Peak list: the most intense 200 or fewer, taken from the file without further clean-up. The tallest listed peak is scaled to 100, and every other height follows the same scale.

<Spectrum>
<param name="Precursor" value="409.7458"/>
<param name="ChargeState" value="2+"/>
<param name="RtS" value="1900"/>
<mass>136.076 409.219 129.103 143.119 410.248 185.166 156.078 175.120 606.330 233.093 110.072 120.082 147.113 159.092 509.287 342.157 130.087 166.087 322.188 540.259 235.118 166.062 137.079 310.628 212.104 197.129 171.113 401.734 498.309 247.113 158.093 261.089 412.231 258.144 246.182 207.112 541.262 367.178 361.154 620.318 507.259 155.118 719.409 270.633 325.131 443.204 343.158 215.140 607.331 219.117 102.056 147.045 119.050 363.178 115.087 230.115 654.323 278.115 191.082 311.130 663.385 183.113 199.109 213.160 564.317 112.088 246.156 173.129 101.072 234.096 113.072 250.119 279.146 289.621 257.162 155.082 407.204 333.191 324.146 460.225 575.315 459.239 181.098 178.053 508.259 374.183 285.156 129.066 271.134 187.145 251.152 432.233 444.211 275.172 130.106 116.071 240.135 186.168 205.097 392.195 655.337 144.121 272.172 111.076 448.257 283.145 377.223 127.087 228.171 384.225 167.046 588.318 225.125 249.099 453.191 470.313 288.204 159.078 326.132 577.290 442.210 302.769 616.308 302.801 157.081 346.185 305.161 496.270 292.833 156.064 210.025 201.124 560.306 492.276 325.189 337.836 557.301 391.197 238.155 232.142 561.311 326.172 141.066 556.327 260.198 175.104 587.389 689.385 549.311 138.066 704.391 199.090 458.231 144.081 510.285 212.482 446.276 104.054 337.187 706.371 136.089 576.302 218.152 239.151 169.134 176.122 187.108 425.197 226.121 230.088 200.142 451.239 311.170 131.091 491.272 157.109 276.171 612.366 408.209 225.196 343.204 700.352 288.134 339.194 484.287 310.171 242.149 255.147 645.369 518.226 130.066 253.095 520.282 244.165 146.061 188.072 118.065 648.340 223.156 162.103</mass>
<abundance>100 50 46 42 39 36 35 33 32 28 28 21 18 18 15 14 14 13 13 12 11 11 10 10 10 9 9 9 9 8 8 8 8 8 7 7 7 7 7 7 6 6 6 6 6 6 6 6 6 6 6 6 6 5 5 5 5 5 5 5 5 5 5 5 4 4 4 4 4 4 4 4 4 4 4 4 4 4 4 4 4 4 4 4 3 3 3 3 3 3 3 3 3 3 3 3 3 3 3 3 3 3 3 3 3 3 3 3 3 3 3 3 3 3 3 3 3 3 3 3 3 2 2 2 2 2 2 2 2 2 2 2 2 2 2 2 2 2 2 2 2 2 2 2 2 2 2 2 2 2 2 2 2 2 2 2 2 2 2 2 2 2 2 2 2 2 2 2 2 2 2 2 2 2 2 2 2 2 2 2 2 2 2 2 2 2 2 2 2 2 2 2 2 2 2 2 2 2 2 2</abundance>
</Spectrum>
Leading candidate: VIGTAMVK (90%)
Elemental formula: C36H67N9O10S | Calculated monoisotopic mass: 817.4732 Da | Bond coverage: 7 of 7 | Neutral mass: 817.477 Da | Order taken from the database: none
What each peak is: 104.05: immonium M, 129.10: y1-H2O, 130.09: y1-NH3, 130.11: y1-H2O isotope, 131.09: y1-NH3 isotope, 147.11: y1, 185.17: a2, 186.17: a2 isotope, 213.16: b2, 228.17: y2-H2O, 246.18: y2, 377.22: y3, 448.26: y4, 549.31: y5, 588.32: y6-H2O, 606.33: y6, 607.33: y6 isotope, 719.41: y7

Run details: The study covers Mus musculus and Rattus norvegicus. enzyme=trypsin. Fragmentation method: HCD.